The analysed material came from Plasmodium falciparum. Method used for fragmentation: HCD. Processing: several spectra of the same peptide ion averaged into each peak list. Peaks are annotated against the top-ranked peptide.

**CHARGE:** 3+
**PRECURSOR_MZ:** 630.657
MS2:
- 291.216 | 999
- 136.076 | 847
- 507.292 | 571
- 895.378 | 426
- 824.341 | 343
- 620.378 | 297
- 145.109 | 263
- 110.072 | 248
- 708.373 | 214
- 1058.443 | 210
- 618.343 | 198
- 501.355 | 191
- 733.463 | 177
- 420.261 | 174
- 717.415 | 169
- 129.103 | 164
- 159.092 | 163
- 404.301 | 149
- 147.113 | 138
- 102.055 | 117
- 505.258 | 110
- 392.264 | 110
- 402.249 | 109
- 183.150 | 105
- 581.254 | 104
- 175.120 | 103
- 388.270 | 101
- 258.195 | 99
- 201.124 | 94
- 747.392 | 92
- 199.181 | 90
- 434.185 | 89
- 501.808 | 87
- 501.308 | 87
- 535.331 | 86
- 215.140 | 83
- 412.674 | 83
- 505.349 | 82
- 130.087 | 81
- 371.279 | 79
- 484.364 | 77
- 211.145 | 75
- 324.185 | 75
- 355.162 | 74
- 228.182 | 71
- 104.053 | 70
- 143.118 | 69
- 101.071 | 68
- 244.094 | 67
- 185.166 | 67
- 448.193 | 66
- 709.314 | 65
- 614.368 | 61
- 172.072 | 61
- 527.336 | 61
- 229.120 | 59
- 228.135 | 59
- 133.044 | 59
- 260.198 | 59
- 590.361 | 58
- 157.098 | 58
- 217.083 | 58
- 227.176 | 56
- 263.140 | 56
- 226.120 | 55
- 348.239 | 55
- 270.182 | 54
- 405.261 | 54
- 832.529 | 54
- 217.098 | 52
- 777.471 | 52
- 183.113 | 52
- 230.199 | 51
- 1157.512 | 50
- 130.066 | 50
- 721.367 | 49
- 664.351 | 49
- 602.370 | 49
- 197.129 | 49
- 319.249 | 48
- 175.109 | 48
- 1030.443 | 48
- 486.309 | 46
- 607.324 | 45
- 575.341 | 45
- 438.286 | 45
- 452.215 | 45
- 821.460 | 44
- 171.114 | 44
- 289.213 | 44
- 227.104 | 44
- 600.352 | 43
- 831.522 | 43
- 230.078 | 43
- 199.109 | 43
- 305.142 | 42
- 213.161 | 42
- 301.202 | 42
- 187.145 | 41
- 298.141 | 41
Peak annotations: 291.216: y1 +K(itraq4), 420.261: y2 +E, 507.292: y3 +S, 620.378: y4 +L, 733.463: y5 +L, 832.529: y6 +V, 305.142: b1 +(itraq4)-C(cam), 434.185: b2 +E, 581.254: b3 +F, 709.314: b4 +Q, 824.341: b5 +D, 895.378: b6 +A, 1058.443: b7 +Y, 1157.512: b8 +V, 402.249: y2-18, 602.370: y4-18, 1030.443: a7, 183.113: internal LS-18, 185.166: internal VL-28, 199.181: internal LL-28, 201.124: internal LS, 213.161: internal VL, 217.083: internal SE, 227.176: internal LL, 244.094: internal QD, 263.140: internal YV, 101.071: Q immonium, 102.055: E immonium, 133.044: C(cam) immonium, 136.076: Y immonium, 145.109: cleaved tag
Call: (itraq4)-C(cam)EFQDAYVLLSEK(itraq4) - very strong, 99%
Modifications: an iTRAQ 4-plex tag on the N-terminus, carbamidomethylation on C1 and an iTRAQ 4-plex tag on K13
Chemical formula: C79[13C]6H132N18[15N]2O26S
Monoisotopic mass: 1888.9484 Da
Matched intensity: 51%
Residues the ladder does not order: none